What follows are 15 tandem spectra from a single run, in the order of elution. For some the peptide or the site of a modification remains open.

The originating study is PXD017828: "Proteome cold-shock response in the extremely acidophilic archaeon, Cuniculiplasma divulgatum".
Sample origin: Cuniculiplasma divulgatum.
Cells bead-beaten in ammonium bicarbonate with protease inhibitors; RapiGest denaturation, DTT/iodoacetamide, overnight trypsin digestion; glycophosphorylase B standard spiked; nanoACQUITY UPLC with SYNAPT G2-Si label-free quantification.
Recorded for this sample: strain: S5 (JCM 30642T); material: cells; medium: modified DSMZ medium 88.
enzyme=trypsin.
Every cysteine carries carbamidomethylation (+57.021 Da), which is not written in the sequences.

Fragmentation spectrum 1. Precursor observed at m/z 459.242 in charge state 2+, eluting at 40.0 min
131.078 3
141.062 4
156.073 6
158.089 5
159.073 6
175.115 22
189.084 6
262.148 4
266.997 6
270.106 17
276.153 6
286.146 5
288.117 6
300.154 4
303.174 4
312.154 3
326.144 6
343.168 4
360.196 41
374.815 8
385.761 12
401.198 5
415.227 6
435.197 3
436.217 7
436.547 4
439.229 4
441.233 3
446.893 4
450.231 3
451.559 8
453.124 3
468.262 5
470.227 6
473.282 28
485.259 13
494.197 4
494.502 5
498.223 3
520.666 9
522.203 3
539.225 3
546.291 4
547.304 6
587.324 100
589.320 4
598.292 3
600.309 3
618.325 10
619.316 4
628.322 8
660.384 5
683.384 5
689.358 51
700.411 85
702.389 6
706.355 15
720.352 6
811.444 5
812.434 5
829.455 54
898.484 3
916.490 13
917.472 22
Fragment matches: -
Rank 1: unknown
Precursor neutral mass: 916.469 Da

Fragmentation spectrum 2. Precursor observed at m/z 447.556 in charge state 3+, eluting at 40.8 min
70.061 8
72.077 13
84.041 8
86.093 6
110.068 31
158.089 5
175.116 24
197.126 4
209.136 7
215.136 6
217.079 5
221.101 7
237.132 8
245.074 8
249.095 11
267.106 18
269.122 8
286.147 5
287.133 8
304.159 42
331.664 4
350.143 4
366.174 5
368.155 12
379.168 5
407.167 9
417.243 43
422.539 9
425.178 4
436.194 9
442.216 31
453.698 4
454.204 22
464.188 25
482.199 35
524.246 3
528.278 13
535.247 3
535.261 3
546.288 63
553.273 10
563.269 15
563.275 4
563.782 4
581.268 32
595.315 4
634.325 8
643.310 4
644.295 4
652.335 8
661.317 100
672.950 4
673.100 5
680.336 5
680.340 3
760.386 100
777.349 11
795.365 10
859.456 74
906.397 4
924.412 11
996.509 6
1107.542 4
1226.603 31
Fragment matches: 175.116 -> y1 +R, 304.159 -> y2 +E, 417.243 -> y3 +I, 546.288 -> y4 +E, 661.317 -> y5 +D, 760.386 -> y6 +V, 859.456 -> y7 +V, 996.509 -> y8 +H, 563.275 -> y9^2+ +E, 1226.603 -> y10 +T, 482.199 -> b5, 581.268 -> b6 +V, 680.336 -> b7 +V, 795.365 -> b8 +D, 924.412 -> b9 +E, 286.147 -> y2-H2O, 287.133 -> y2-NH3, 528.278 -> y4-H2O, 643.310 -> y5-H2O, 644.295 -> y5-NH3, 1107.542 -> y9-H2O, 464.188 -> b5-H2O, 331.664 -> b7-H2O^2+, 777.349 -> b8-H2O, 906.397 -> b9-H2O, 453.698 -> b9-H2O^2+, 454.204 -> a5, 553.273 -> a6, 350.143 -> internal TEH-H2O, 366.174 -> internal EHV, 368.155 -> internal TEH, 425.178 -> internal GTEH, 563.782 -> y9^2+ iso1
Rank 1: GGTEHVVDEIER [90%]
Precursor neutral mass: 1339.646 Da
Residues whose order the peaks leave open: none

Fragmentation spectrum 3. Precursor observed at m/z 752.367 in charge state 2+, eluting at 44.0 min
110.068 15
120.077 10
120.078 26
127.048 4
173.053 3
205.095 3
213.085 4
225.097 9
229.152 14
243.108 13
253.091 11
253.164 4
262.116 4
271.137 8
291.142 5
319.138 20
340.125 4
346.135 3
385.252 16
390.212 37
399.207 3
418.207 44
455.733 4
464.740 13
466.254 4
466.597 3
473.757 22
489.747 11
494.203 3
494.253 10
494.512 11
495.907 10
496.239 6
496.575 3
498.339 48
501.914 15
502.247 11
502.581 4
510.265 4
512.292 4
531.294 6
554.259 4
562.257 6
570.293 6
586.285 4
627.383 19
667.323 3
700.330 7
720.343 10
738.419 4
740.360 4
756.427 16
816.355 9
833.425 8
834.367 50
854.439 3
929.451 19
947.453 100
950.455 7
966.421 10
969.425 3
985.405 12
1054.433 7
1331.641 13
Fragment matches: 399.207 -> y3 +SHR, 512.292 -> y4 +I, 854.439 -> y7 +ENV, 1331.641 -> y12
Rank 1: TATSASMENVISHR [90%]
Precursor neutral mass: 1502.719 Da
Residues whose order the peaks leave open: T1-A2, T3-M7, E8-V10, S12-R14

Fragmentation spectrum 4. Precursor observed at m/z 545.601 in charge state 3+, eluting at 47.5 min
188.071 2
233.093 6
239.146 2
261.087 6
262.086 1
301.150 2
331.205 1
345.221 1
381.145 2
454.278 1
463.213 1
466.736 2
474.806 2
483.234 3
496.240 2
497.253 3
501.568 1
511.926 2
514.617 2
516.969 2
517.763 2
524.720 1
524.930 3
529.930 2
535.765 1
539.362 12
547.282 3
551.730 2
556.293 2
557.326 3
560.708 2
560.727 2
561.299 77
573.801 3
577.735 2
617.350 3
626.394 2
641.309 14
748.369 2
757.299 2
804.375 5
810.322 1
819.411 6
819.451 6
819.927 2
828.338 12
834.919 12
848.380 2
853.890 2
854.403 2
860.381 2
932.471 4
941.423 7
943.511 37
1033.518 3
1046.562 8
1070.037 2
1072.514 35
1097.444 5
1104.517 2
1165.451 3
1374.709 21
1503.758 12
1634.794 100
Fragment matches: 804.375 -> y6, 932.471 -> y7 +K, 466.736 -> y7^2+, 1033.518 -> y8 +T, 573.801 -> y9^2+ +L, 1374.709 -> y11 +VE, 1503.758 -> y12 +E, 261.087 -> b2 +ME, 233.093 -> a2, 1634.794 -> prec
Rank 1: MEVELTKEEEIER [90%]
Precursor neutral mass: 1633.781 Da
Residues whose order the peaks leave open: V3-E4, E8-R13

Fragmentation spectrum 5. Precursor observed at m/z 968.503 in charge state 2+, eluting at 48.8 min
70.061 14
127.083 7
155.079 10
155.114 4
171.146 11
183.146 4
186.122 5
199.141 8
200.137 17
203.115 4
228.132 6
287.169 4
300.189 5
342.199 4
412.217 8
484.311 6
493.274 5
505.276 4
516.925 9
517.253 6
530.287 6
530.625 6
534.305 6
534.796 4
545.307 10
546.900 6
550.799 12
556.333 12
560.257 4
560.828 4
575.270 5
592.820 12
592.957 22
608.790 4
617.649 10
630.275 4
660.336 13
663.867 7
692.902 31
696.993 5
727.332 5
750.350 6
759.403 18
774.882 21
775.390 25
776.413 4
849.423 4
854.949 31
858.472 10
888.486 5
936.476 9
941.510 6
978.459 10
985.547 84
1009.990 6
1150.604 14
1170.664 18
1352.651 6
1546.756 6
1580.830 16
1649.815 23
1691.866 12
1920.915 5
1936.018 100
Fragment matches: 1580.830 -> y15, 854.949 -> y16^2+ +Q, 228.132 -> b2 +NI, 1691.866 -> y16-NH3, 575.270 -> b11-NH3^2+, 200.137 -> a2, 1936.018 -> prec
Rank 1: NIQSSVGTIHENVPIAEK [60%]
Precursor neutral mass: 1934.991 Da

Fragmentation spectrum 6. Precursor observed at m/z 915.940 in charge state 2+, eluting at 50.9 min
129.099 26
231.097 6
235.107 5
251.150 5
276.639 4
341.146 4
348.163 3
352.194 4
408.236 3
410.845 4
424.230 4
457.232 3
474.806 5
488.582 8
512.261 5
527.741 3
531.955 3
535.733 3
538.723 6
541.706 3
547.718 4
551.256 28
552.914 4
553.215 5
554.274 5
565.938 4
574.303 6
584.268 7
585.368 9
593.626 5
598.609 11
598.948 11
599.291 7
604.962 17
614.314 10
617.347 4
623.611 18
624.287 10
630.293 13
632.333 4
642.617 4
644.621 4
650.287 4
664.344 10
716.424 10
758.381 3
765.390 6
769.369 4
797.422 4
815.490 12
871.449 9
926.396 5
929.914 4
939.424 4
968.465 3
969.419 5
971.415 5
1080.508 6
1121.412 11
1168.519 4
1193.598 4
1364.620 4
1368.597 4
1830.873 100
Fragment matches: 551.256 -> y4, 664.344 -> y5 +I, 765.390 -> y6 +T, 1080.508 -> y9 +NSN, 1193.598 -> y10 +L, 584.268 -> b12^2+, 1830.873 -> prec
Rank 1: GSGGLEHLNSNTIDFNR [90%]
Precursor neutral mass: 1829.865 Da
Residues whose order the peaks leave open: G1-H7, N9-N11, D14-R17

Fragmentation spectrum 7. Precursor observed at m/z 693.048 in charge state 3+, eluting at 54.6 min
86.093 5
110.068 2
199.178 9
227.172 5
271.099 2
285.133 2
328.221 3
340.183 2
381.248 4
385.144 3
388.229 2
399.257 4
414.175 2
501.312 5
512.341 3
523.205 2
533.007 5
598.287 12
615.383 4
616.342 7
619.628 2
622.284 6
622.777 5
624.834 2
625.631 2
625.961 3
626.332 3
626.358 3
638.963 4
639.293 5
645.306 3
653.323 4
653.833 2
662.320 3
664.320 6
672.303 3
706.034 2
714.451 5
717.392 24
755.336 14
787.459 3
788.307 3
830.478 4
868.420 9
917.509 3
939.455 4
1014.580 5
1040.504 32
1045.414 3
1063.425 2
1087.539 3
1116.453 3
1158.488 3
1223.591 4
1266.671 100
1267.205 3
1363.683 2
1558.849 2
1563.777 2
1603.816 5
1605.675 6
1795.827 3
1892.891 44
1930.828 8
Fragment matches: 615.383 -> y5, 714.451 -> y6 +V, 1363.683 -> b13, 110.068 -> imm. H
Rank 1: IAEHVVKEEGGDVVEVLVR [60%]
Precursor neutral mass: 2076.122 Da

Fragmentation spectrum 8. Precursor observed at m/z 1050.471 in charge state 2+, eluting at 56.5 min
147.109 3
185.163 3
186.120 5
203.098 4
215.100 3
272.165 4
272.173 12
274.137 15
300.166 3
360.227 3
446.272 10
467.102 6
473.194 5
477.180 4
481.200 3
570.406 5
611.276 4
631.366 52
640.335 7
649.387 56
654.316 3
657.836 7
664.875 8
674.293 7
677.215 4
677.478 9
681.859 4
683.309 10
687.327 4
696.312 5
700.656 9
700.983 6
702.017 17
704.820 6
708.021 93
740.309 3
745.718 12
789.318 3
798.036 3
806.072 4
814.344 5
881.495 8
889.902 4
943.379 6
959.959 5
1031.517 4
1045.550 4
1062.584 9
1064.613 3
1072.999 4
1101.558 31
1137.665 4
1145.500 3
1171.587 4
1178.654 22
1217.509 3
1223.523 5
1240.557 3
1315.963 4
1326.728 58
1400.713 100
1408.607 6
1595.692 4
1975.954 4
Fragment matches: 881.495 -> y9-H2O
Rank 1: MDVTNSSMYDGPTGLGEAVR [60%]
Precursor neutral mass: 2098.927 Da

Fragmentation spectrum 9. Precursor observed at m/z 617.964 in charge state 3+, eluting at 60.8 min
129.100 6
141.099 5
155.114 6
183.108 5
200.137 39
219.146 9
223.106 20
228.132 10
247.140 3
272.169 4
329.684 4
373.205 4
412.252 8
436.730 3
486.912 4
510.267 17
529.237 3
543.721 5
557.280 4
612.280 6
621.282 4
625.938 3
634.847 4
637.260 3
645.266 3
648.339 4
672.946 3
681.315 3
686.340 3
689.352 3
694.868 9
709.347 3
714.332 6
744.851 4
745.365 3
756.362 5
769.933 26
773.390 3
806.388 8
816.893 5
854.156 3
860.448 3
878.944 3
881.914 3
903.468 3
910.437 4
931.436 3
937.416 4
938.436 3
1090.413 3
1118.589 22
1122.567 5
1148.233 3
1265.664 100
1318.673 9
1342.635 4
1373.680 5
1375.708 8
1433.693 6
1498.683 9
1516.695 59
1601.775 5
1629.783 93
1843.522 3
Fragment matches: 223.106 -> y2 +FG, 621.282 -> b12^2+, 1516.695 -> b15 +FGA, 1629.783 -> b16 +L, 714.332 -> b14-H2O^2+, 1498.683 -> b15-H2O, 806.388 -> b16-H2O^2+, 1601.775 -> a16, 612.280 -> prec-NH3^3+
Rank 1: EEKPKEEDGAAGFGALFG [60%]
Precursor neutral mass: 1850.870 Da

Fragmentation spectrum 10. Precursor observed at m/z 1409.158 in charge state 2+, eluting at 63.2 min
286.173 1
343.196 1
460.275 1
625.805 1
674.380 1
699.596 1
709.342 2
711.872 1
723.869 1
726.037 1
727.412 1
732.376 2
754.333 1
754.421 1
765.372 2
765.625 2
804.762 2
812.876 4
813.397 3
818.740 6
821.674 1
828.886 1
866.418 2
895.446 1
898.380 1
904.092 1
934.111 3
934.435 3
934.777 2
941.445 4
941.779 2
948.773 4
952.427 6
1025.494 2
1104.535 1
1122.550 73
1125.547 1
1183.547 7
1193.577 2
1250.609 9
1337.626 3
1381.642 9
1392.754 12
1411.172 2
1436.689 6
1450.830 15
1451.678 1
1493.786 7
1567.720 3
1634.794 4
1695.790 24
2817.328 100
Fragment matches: 754.333 -> y6, 1025.494 -> y9 +GTL, 1122.550 -> y10 +P, 1193.577 -> y11 +A, 1250.609 -> y12 +G, 1381.642 -> y13 +M, 1634.794 -> y16 +PGV, 1183.547 -> b11, 1337.626 -> b13 +PG, 1436.689 -> b14 +V, 1567.720 -> b15 +M, 1695.790 -> b17 +GA, 1104.535 -> y10-H2O, 866.418 -> y17-H2O^2+, 2817.328 -> prec
Rank 1: LATPANWQEGDPGVMGAPGTLEESYAR [90%]
Precursor neutral mass: 2816.301 Da
Residues whose order the peaks leave open: L1-D11, P12-G13, G19-L21, E22-R27

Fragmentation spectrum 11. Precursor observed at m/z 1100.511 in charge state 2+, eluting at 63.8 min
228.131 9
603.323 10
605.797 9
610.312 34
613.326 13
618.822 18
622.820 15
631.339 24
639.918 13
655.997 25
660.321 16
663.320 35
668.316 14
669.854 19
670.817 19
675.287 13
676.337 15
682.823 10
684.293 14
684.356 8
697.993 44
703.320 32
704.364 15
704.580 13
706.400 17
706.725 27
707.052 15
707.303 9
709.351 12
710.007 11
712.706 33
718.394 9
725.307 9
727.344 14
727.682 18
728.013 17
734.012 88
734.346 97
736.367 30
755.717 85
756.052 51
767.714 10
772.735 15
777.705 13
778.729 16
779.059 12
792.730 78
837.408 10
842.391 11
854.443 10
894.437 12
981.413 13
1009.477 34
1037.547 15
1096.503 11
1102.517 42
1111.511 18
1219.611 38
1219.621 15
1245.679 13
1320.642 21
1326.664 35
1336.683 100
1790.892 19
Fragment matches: 894.437 -> y8, 1009.477 -> y9 +D, 1219.611 -> y11 +PI, 610.312 -> y11^2+, 981.413 -> b10
Rank 1: ESAGSFSDSLPIDSGNFNSLR [60%]
Precursor neutral mass: 2199.007 Da

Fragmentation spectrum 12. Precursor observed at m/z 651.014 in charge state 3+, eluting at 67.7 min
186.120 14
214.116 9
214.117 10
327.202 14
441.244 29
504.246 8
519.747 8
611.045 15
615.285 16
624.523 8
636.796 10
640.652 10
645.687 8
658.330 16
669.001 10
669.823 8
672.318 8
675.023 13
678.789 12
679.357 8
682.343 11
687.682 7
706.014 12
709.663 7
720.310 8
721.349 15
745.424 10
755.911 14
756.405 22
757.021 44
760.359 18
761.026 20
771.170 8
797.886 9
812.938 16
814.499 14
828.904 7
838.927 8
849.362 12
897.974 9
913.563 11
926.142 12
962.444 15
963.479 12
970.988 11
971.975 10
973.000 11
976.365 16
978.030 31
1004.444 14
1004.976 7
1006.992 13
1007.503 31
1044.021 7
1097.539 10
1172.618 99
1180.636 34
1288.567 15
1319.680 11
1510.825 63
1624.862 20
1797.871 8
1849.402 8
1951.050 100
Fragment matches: 814.499 -> y7, 913.563 -> y8 +V, 1510.825 -> y14, 755.911 -> y14^2+, 1624.862 -> y15 +N, 812.938 -> y15^2+, 214.117 -> b2 +NV, 327.202 -> b3 +I, 441.244 -> b4 +N, 186.120 -> a2, 1951.050 -> prec
Rank 1: NVINPADENAVEQALLIK [90%]
Precursor neutral mass: 1950.020 Da
Residues whose order the peaks leave open: N1-V2, P5-A10, E12-K18

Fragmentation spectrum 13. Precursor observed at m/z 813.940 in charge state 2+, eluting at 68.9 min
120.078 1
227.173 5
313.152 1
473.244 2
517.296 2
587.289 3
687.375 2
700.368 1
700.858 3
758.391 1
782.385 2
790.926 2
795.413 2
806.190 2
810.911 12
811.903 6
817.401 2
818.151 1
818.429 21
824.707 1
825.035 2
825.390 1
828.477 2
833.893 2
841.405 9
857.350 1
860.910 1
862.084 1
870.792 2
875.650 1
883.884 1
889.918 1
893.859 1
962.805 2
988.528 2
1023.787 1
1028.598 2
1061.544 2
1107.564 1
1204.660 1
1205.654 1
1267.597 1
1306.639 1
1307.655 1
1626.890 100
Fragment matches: 473.244 -> y4, 587.289 -> y5 +N, 700.368 -> y6 +L, 1061.544 -> y9 +DFV, 700.858 -> y12^2+ +IPE, 227.173 -> b2 +IL, 120.078 -> imm. F
Rank 1: ILIPEDFVLNPSNR [90%]
Precursor neutral mass: 1625.865 Da
Residues whose order the peaks leave open: I3-E5, D6-V8, P11-R14

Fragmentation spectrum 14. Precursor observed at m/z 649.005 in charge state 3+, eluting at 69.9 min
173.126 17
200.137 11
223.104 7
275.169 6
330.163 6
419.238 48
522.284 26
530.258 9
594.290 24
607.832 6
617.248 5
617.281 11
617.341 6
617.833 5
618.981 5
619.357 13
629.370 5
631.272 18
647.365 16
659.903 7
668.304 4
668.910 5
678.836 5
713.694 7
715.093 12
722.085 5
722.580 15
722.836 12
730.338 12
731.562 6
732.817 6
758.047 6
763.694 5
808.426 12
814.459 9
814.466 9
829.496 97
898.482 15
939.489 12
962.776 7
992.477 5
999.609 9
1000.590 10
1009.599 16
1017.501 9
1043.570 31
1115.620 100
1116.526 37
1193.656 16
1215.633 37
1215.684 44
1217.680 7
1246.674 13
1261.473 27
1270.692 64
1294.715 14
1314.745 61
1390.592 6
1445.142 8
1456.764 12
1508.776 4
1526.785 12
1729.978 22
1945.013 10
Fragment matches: 419.238 -> y3 +PFR, 619.357 -> y5 +SI, 829.496 -> y7 +PI, 999.609 -> y9 +GI, 1215.684 -> y11 +SE, 1314.745 -> y12 +V, 631.272 -> b6, 730.338 -> b7 +V, 1116.526 -> b11, 1526.785 -> b15, 1508.776 -> b15-H2O, 1945.013 -> prec
Rank 1: DTNSNVVSEGIPISIPFR [90%]
Precursor neutral mass: 1943.993 Da
Residues whose order the peaks leave open: D1-V6, S8-E9, G10-I11, P12-I13, S14-I15, P16-R18

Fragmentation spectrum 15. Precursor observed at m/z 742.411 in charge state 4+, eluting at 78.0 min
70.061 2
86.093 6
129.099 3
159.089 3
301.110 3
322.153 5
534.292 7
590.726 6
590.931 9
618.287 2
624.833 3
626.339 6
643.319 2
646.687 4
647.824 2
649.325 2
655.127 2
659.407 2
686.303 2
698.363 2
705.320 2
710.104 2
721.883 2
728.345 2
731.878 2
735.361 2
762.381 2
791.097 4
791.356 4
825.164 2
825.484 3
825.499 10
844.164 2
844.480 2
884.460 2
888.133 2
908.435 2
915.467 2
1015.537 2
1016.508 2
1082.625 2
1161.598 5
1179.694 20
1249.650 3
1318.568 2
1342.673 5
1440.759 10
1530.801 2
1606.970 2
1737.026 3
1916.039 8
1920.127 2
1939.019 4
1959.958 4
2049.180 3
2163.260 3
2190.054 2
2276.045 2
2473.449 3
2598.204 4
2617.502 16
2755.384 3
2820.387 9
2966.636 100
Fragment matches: 825.499 -> y7, 1082.625 -> y9 +EK, 1179.694 -> y10 +P, 1606.970 -> y14, 1920.127 -> y17 +ALE, 2049.180 -> y18 +E, 2473.449 -> y22, 825.164 -> y22^3+, 844.164 -> y23^3+ +G, 2617.502 -> y24 +S, 655.127 -> y24^4+, 1342.673 -> b12-H2O, 322.153 -> a2, 2966.636 -> prec
Rank 1: WYSGPTLLEALESLKVPEKPTNKPLR [90%]
Precursor neutral mass: 2965.615 Da
Residues whose order the peaks leave open: W1-Y2, P5-L8, A10-E12, S13-V16, E18-K19, P20-R26